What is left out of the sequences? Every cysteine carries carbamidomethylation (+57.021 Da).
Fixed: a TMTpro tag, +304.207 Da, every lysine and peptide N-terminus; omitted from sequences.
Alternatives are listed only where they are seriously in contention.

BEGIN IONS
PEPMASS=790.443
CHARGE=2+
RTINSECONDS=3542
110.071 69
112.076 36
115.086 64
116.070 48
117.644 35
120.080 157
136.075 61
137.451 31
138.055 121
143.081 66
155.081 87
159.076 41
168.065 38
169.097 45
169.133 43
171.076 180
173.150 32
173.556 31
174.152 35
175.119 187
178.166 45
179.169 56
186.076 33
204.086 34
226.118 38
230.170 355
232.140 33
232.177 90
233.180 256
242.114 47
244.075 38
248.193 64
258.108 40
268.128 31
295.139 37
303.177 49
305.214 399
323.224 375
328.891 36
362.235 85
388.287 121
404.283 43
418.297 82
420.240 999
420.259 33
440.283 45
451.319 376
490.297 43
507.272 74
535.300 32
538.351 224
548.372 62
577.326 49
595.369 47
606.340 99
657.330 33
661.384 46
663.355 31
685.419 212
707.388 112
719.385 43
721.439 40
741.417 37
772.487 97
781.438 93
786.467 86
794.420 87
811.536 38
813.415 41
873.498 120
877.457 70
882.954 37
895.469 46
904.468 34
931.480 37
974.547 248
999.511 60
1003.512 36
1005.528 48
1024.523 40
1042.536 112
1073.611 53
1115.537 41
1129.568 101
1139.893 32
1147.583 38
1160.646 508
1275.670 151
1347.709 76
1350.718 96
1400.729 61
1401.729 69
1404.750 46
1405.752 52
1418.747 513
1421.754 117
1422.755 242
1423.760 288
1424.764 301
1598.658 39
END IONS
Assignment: DSVTSTFSK - firm, 99%
Modifications: only the fixed ones; Chemical formula: C57[13C]14H116N12[15N]4O23; Theoretical neutral mass: 1578.8750 Da; Matched intensity: 40%; Backbone bonds with an ion: 8 of 8; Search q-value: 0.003; Protein's organism: Homo sapiens; Neutral mass: 1578.871 Da; Residues whose order the peaks leave open: none
Annotated peaks: F immonium = 120.080 | tag ion = 305.214 | b(1) = 420.240 | y(1) = 451.319 | b(2) = 507.272 | y(2) = 538.351 | b(3) = 606.340 | y(3) = 685.419 | b(4) = 707.388 | precursor-H2O++ = 781.438 | y(4) = 786.467 | b(5) = 794.420 | y(5) = 873.498 | b(6)-H2O = 877.457 | b(6) = 895.469 | y(6) = 974.547 | b(7)-H2O = 1024.523 | b(7) = 1042.536 | y(7) = 1073.611 | b(8) = 1129.568 | y(8) = 1160.646

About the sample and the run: The sample analysed here came from Homo sapiens. Protein digestion was performed with trypsin. Acquired on Orbitrap Exploris 480 with HCD.